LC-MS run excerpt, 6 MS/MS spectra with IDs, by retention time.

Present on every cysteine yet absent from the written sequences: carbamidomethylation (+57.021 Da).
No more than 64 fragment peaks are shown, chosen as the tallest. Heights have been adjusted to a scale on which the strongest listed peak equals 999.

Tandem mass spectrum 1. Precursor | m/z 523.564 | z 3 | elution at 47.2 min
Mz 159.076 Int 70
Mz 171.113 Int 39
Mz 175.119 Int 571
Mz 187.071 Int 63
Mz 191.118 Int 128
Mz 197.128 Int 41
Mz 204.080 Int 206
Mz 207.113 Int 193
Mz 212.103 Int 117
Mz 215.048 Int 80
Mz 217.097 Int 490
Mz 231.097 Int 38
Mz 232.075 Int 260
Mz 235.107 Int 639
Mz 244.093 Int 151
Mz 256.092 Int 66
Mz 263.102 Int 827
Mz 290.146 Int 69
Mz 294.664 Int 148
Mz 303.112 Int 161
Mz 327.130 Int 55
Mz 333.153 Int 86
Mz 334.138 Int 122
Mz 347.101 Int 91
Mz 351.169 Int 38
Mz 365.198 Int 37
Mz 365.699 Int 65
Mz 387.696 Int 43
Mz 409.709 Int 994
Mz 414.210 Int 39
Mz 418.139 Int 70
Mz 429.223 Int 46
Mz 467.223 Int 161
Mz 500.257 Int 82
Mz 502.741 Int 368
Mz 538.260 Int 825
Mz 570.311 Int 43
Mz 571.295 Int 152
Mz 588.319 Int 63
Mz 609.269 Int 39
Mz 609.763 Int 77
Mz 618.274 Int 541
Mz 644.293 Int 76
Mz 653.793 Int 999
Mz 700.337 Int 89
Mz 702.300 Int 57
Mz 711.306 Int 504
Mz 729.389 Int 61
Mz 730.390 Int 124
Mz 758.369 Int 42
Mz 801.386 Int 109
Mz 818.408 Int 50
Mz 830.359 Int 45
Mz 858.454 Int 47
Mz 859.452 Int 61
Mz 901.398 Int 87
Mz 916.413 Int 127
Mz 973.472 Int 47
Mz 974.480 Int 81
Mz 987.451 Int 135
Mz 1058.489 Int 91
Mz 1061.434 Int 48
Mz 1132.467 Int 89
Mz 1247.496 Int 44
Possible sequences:
  FDACAADTEAARDR (firm)
Assigned peaks:
m/z 653.793: y12^2
m/z 409.709: y7^2
m/z 263.102: b2
m/z 538.260: y10^2
m/z 235.107: a2
m/z 175.119: y1
m/z 618.274: y11^2
m/z 711.306: y13^2
m/z 502.741: y9^2
m/z 232.075: int. AC
m/z 204.080: int. AC-CO
m/z 467.223: y8^2
m/z 303.112: int. ACA
m/z 571.295: y5-NH3
m/z 294.664: y5^2
m/z 987.451: y9-NH3
m/z 916.413: y8-NH3
m/z 334.138: b3
m/z 801.386: y7-NH3
m/z 347.101: int. DAC
m/z 1058.489: y10-NH3
m/z 700.337: y6-NH3
m/z 500.257: y4-NH3
m/z 609.763: y11-NH3^2
m/z 159.076: int. DA-CO
m/z 418.139: int. DACA
m/z 290.146: y2
m/z 187.071: int. DA
m/z 588.319: y5
m/z 702.300: y13-H2O^2
m/z 818.408: y7
m/z 429.223: y3-NH3
m/z 570.311: y5-H2O
m/z 414.210: int. AARD
m/z 609.269: y11-H2O^2
m/z 231.097: int. TE

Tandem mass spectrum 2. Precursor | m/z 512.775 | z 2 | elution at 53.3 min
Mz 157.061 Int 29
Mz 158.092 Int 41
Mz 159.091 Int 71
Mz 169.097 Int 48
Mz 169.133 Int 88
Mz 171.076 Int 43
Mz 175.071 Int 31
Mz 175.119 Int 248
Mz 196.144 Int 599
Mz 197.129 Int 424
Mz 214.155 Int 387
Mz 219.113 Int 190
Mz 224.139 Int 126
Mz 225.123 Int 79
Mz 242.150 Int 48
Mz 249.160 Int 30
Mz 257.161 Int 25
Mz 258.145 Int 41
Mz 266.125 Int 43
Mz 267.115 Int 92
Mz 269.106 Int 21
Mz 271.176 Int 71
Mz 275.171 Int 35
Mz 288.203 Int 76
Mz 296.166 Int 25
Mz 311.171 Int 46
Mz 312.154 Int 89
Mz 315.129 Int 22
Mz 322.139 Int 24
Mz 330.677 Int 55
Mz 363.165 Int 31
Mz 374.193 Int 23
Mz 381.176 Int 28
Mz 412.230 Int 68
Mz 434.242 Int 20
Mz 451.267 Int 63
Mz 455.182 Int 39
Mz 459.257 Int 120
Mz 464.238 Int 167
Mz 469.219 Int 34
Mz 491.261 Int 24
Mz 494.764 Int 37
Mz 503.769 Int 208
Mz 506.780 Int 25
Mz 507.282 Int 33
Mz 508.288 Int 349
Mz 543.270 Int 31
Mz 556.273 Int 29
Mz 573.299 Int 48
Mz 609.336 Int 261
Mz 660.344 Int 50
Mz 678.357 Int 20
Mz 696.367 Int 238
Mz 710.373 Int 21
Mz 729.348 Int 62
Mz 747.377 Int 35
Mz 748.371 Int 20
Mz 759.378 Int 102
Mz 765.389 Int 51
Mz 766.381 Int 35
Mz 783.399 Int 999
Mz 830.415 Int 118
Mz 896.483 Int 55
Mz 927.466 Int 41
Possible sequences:
  QISSTGYLR (firm)
Assigned peaks:
m/z 783.399: y7
m/z 214.155: a2
m/z 508.288: y4
m/z 609.336: y5
m/z 175.119: y1
m/z 696.367: y6
m/z 503.769: prec-H2O^2
m/z 224.139: b2-H2O
m/z 312.154: b3-NH3
m/z 225.123: b2-NH3
m/z 288.203: y2
m/z 271.176: y2-NH3
m/z 451.267: y3
m/z 896.483: y8
m/z 765.389: y7-H2O
m/z 242.150: b2
m/z 311.171: b3-H2O
m/z 158.092: y1-NH3
m/z 175.071: int. SS
m/z 556.273: b6-H2O
m/z 157.061: int. SS-H2O
m/z 296.166: y5-H2O^2
m/z 322.139: int. TGY
m/z 491.261: y4-NH3
m/z 678.357: y6-H2O
m/z 434.242: y3-NH3

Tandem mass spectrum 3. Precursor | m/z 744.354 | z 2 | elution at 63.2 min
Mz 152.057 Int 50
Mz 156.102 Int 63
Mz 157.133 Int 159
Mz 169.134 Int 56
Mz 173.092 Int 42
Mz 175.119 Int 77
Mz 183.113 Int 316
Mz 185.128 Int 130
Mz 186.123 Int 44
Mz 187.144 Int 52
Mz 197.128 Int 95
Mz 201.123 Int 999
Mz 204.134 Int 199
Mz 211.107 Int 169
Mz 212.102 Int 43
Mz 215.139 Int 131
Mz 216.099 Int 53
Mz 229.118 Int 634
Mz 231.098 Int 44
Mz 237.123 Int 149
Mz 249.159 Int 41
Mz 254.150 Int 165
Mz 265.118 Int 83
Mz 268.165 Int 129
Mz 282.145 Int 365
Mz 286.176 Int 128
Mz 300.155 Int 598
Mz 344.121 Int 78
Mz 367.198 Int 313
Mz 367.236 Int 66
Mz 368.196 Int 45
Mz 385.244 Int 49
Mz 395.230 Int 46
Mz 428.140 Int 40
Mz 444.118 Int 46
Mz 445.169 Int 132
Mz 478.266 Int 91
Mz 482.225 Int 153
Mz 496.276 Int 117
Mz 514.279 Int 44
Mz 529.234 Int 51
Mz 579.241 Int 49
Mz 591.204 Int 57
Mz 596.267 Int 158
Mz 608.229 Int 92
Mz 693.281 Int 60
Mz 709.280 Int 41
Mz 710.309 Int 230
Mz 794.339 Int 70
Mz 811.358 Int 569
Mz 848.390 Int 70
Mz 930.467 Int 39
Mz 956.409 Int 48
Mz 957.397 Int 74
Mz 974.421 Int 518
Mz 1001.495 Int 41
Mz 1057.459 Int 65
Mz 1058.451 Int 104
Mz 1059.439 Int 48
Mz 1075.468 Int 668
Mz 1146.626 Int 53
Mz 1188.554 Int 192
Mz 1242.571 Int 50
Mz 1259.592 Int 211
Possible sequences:
  EVALTYTNNDYGK (firm)
Assigned peaks:
m/z 201.123: a2
m/z 1075.468: y9
m/z 229.118: b2
m/z 300.155: b3
m/z 811.358: y7
m/z 974.421: y8
m/z 282.145: b3-H2O
m/z 367.198: y3
m/z 710.309: y6
m/z 1259.592: y11
m/z 204.134: y2
m/z 1188.554: y10
m/z 211.107: b2-H2O
m/z 157.133: int. AL-CO
m/z 596.267: y5
m/z 482.225: y4
m/z 237.123: int. TY-CO
m/z 445.169: int. TNND
m/z 215.139: int. LT
m/z 185.128: int. AL
m/z 268.165: int. ALT-H2O
m/z 286.176: int. ALT
m/z 496.276: b5-H2O
m/z 1058.451: y9-NH3
m/z 197.128: int. LT-H2O
m/z 265.118: int. TY
m/z 344.121: int. NND
m/z 957.397: y8-NH3
m/z 1057.459: y9-H2O
m/z 693.281: y6-NH3
m/z 216.099: int. TN
m/z 187.144: int. LT-CO
m/z 529.234: y9-H2O^2
m/z 1242.571: y11-NH3
m/z 385.244: int. VALT
m/z 579.241: y5-NH3
m/z 956.409: y8-H2O
m/z 395.230: b4-H2O
m/z 186.123: y2-H2O

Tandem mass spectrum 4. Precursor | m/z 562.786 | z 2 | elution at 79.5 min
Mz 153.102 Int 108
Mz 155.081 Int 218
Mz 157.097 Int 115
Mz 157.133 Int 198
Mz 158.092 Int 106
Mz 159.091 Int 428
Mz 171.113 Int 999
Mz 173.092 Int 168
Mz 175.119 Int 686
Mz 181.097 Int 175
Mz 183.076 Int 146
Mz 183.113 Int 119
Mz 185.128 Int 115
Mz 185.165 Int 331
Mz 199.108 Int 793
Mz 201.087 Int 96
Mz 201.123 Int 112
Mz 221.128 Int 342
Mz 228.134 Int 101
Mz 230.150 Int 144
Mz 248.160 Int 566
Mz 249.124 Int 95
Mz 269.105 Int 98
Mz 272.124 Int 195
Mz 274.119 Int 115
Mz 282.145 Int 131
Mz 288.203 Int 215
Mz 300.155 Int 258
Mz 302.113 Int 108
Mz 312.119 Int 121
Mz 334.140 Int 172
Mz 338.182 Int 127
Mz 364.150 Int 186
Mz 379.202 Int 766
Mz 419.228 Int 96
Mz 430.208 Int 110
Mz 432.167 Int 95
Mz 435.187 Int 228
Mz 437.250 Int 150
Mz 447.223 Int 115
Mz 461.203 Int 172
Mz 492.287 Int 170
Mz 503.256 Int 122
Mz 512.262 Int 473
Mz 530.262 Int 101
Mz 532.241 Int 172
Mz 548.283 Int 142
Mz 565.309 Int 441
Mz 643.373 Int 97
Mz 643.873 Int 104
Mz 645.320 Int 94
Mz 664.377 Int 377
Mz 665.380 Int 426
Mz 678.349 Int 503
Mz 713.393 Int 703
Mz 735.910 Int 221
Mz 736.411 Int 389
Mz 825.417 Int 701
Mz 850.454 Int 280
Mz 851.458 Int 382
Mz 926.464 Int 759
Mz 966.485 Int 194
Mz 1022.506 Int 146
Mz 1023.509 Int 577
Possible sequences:
  TPTFDAIMTK (firm)
Assigned peaks:
m/z 171.113: a2
m/z 199.108: b2
m/z 379.202: y3
m/z 926.464: y8
m/z 825.417: y7
m/z 1023.509: y9
m/z 248.160: y2
m/z 678.349: y6
m/z 512.262: y9^2
m/z 221.128: int. TF-CO
m/z 300.155: b3
m/z 435.187: int. TFDA
m/z 157.133: int. AI-CO
m/z 364.150: int. TFD
m/z 181.097: b2-H2O
m/z 334.140: int. FDA
m/z 532.241: int. PTFDA
m/z 461.203: int. PTFD
m/z 492.287: y4
m/z 230.150: y2-H2O
m/z 282.145: b3-H2O
m/z 503.256: y9-H2O^2
m/z 185.128: int. AI
m/z 447.223: b4
m/z 419.228: a4
m/z 249.124: int. TF
m/z 645.320: int. PTFDAI
Further peaks fit a co-eluting peptide: VGDWVQVYR (2+), giving b2 157.097, y1 175.119, b3 272.124, y2 338.182, y3 437.250, y4 565.309, y5 664.377, y6 850.454, y8 1022.506

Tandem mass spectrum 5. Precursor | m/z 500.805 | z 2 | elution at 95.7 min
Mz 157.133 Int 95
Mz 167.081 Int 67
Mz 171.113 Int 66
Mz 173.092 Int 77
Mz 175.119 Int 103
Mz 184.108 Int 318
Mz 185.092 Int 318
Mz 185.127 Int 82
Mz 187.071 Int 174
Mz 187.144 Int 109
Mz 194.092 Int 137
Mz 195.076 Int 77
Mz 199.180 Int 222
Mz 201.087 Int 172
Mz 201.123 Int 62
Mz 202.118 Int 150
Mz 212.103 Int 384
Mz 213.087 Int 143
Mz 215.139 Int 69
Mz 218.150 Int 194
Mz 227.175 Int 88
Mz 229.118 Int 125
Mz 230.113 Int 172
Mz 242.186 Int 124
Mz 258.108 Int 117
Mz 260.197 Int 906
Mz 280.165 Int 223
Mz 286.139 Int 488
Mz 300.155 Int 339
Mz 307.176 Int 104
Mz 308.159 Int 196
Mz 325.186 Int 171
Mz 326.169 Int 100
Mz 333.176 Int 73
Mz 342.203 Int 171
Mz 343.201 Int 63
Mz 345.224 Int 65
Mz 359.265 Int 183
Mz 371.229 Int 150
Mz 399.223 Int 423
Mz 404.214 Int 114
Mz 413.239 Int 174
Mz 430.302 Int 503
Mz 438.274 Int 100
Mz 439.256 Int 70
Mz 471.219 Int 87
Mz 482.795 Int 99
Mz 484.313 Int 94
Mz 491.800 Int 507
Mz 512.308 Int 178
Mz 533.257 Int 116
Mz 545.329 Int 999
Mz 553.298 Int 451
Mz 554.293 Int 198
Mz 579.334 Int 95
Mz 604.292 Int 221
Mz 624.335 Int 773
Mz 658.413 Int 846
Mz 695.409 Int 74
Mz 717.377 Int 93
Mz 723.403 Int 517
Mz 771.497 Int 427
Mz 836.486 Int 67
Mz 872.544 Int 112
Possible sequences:
  QTLLDAVIK (firm)
Assigned peaks:
m/z 545.329: y5
m/z 260.197: y2
m/z 658.413: y6
m/z 624.335: b6-H2O
m/z 723.403: b7-H2O
m/z 491.800: prec-H2O^2
m/z 430.302: y4
m/z 286.139: int. DAV
m/z 553.298: b5-H2O
m/z 771.497: y7
m/z 399.223: int. LDAV
m/z 212.103: b2-H2O
m/z 300.155: int. LDA
m/z 199.180: int. LL-CO
m/z 359.265: y3
m/z 187.071: int. DA
m/z 413.239: int. LLDA
m/z 230.113: b2
m/z 342.203: int. LLD
m/z 325.186: b3-H2O
m/z 202.118: a2
m/z 213.087: b2-NH3
m/z 229.118: int. LD
m/z 242.186: y2-H2O
m/z 872.544: y8
m/z 187.144: int. TL-CO
m/z 438.274: b4-H2O
m/z 326.169: b3-NH3
m/z 227.175: int. LL
m/z 439.256: b4-NH3
m/z 215.139: int. TL
m/z 836.486: b8-H2O
m/z 171.113: int. AV
m/z 343.201: b3
m/z 201.123: int. LD-CO
Further peaks fit a co-eluting peptide: AGEAAALAELAEADAK (3+), giving y2 218.150, b3 258.108, y3 333.176, y4 404.214, b6 471.219, y5 533.257, y6 604.292, y7 717.377

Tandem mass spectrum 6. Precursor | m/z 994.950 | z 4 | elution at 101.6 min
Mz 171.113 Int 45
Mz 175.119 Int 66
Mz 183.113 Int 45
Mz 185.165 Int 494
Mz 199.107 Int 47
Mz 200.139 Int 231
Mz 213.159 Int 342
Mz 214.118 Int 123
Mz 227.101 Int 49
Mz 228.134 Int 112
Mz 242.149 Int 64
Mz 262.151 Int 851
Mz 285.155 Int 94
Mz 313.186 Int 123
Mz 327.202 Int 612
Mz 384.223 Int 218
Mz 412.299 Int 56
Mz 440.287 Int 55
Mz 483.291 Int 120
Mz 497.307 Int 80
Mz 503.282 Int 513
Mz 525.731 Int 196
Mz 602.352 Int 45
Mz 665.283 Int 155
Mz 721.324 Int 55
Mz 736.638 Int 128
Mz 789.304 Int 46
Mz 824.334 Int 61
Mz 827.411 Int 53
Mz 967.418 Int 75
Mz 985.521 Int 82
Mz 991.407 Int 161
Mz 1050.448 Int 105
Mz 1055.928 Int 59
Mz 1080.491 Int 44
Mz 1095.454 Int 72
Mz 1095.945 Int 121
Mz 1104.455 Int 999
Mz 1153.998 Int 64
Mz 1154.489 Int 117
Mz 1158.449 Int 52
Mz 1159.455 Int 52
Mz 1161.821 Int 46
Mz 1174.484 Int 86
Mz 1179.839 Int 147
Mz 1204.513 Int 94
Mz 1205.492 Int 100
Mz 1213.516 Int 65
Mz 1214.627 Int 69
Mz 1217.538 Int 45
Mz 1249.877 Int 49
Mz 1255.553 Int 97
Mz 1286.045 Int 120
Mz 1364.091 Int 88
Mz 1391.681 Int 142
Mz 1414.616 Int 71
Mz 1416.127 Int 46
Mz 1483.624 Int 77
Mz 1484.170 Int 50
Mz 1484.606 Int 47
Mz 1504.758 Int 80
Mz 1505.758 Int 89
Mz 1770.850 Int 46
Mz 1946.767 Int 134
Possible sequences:
  IVNIGNQASDHTGVYTVPEGNYFFMGDNRDNSSDSR (good)
Assigned peaks:
m/z 1104.455: y19^2
m/z 262.151: y2
m/z 327.202: b3
m/z 185.165: a2
m/z 213.159: b2
m/z 200.139: int. NI-CO
m/z 384.223: int. VNIG
m/z 525.731: y9^2
m/z 991.407: y17^2
m/z 665.283: y6
m/z 1179.839: y32^3
m/z 736.638: y19^3
m/z 214.118: int. VN
m/z 1095.945: y19-NH3^2
m/z 1286.045: y22^2
m/z 228.134: int. NI
m/z 1050.448: y9
m/z 1255.553: y34^3
m/z 285.155: int. NIG
m/z 1204.513: y21^2
m/z 1364.091: y24^2
m/z 497.307: b5
m/z 1095.454: y19-H2O^2
m/z 1414.616: y25^2
m/z 175.119: y1
m/z 1153.998: y20^2
m/z 1055.928: y18^2
m/z 440.287: b4
m/z 227.101: int. PE
m/z 199.107: int. PE-CO
m/z 1217.538: y33^3
m/z 171.113: int. IG

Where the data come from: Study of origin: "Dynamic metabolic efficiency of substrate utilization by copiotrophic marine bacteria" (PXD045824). Organisms in this study: Alteromonas macleodii and Ruegeria pomeroyi DSS-3. Experimental condition: strain: DSS-3; material: cells; medium: glucose + acetate. Digest: trypsin. Instrument: Orbitrap Fusion.